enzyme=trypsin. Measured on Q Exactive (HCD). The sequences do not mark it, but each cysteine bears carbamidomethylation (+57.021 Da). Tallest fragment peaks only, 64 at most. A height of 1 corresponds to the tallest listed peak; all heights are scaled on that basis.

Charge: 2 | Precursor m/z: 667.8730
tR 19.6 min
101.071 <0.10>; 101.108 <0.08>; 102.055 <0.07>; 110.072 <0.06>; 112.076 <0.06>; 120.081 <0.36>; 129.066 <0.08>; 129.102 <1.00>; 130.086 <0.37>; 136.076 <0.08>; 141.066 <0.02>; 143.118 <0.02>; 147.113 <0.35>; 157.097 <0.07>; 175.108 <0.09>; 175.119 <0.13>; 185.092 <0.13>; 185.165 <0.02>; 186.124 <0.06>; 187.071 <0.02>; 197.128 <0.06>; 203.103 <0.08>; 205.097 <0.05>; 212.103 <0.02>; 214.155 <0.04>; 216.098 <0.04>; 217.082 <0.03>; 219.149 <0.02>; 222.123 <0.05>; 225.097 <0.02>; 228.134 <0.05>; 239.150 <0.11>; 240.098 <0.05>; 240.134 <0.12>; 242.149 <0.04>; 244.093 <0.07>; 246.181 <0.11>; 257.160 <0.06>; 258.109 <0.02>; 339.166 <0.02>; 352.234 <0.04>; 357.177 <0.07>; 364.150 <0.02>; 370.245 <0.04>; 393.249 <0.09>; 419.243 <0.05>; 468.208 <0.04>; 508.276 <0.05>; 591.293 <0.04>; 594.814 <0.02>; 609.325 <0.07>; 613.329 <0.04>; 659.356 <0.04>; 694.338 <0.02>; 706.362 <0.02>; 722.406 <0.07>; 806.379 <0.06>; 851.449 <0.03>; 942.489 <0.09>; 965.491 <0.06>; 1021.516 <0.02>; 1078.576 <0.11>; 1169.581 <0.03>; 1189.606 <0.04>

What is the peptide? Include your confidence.
- KQLNELTDFVK: secure, 99%

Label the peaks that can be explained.
101.071  imm Q
101.108  a1
102.055  imm E
120.081  imm F
129.102  y1-H2O
130.086  y1-NH3
147.113  y1
214.155  internal-QL-CO
216.098  internal-NE-CO
217.082  internal-TD
228.134  internal-LN
239.150  b2-H2O
240.134  b2-NH3
242.149  internal-QL
244.093  internal-NE
246.181  y2
257.160  b2
339.166  internal-LNE-H2O
352.234  b3-H2O
357.177  internal-LNE
364.150  internal-TDF
370.245  b3
393.249  y3
508.276  y4
594.814  b10++
609.325  y5
613.329  b5
659.356  precursor-NH3++
722.406  y6
851.449  y7
942.489  b8
965.491  y8
1078.576  y9
1189.606  y10-NH3

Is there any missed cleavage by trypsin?
missed=1; after K1.